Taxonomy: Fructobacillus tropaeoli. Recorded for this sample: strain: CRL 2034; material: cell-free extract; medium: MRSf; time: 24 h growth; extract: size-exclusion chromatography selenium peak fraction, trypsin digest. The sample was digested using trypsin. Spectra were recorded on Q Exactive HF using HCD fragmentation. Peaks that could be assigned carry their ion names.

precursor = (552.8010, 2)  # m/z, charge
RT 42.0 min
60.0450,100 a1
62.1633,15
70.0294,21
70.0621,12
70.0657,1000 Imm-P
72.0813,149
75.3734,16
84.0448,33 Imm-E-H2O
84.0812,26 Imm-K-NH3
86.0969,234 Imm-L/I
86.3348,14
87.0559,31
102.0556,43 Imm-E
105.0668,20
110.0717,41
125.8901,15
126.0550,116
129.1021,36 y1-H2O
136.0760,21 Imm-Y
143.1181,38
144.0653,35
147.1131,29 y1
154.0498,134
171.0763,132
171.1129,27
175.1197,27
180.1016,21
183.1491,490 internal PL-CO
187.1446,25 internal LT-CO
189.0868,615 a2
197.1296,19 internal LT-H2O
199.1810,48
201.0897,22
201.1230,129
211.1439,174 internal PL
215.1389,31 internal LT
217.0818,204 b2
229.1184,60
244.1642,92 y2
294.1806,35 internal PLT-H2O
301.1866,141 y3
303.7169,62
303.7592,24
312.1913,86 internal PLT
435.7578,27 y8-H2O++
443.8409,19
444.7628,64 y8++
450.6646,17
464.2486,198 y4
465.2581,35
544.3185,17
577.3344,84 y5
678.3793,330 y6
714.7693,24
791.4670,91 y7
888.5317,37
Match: SEPLTIYGPK (99%)
Modified residues: none
Chemical formula: C51H81N11O16
Calculated monoisotopic mass: 1103.5863 Da
Error: +1.1 ppm
Explained intensity: 76%
Bonds covered: 8 of 9
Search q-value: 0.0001
From protein: Ribonuclease Z (rnz, A0A3F3GYU5)
Residues: 87-96
Organism: Fructobacillus tropaeoli
Measured neutral mass: 1103.587 Da